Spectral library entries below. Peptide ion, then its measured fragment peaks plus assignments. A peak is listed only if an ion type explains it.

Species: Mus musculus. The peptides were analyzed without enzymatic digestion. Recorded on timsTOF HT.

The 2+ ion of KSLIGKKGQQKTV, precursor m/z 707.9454
314.209; I=157 "b6 2+"
534.831; I=333 "b10 2+"
535.325; I=134 "y10-NH3 2+"
589.866; I=145 "b11-H2O 2+"
598.879; I=999 "b11 2+"
600.371; I=182 "y11 2+"
600.869; I=236 "y11 2+ isotope"
627.418; I=237 "b6"
643.896; I=355 "y12 2+"
649.409; I=797 "b12 2+"
660.373; I=181 "y6"
698.948; I=287 "precursor-H2O 2+"
699.437; I=941 "precursor-NH3 2+"
755.520; I=275 "b7"
788.459; I=159 "y7"
973.589; I=201 "y9"
Probability correct: 0.99